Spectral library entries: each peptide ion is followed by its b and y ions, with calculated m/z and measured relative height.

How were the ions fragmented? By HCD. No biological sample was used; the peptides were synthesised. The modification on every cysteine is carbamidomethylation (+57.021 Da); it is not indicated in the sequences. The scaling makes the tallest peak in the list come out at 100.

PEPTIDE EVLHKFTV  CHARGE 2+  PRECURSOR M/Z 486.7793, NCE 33
110.071 = 68 imm H, 118.086 = 44 y1, 219.134 = 68 y2, 229.118 = 76 b2, 316.182 = 71 y5^2, 366.202 = 6 y3, 372.724 = 65 y6^2, 377.716 = 6 b6^2
422.258 = 15 y7^2, 428.240 = 32 b7^2, 479.261 = 18 b4, 494.297 = 94 y4, 607.356 = 24 b5, 631.356 = 100 y5, 744.440 = 53 y6, 754.425 = 21 b6
855.472 = 15 b7

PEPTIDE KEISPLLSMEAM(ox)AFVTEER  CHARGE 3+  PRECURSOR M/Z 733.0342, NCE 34
175.119 = 100 y1, 258.145 = 6 b2, 304.162 = 28 y2, 371.229 = 8 b3, 433.204 = 14 y3, 458.261 = 22 b4, 534.252 = 48 y4, 535.253 = 13 y9^2
555.314 = 9 b5, 564.802 = 9 b10^2, 600.321 = 8 b11^2, 633.320 = 60 y5, 668.398 = 26 b6, 780.389 = 69 y6, 781.482 = 16 b7, 851.426 = 57 y7
868.514 = 14 b8, 998.461 = 12 y8, 999.554 = 10 b9, 1069.498 = 15 y9, 1128.597 = 9 b10, 1199.634 = 8 b11

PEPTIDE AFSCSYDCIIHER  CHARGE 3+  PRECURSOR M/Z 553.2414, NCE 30
175.119 = 13 y1, 219.113 = 30 b2, 221.114 = 1 y3^2, 304.162 = 19 y2, 306.145 = 5 b3, 414.213 = 9 y6^2, 441.220 = 59 y3, 471.727 = 12 y7^2
553.258 = 40 y8^2, 554.305 = 45 y4, 596.774 = 55 y9^2, 667.389 = 13 y5, 676.790 = 34 y10^2, 720.306 = 100 y11^2, 793.840 = 6 y12^2, 827.419 = 27 y6
942.446 = 36 y7, 1105.510 = 20 y8, 1192.542 = 32 y9

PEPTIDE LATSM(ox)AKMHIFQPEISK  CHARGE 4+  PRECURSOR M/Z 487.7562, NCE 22
147.113 = 2 y1, 185.128 = 16 b2, 234.145 = 3 y2, 287.166 = 9 y5^2, 347.229 = 6 y3, 367.525 = 3 b10^3, 416.547 = 3 b11^3, 459.234 = 10 b12^3
494.241 = 11 b9^2, 550.783 = 3 b10^2, 554.950 = 5 y14^3, 573.324 = 19 y5, 588.632 = 100 y15^3, 612.311 = 100 y16^3, 624.317 = 3 b11^2, 688.347 = 10 b12^2
701.383 = 4 y6, 801.394 = 3 b14^2, 831.921 = 2 y14^2, 848.451 = 10 y7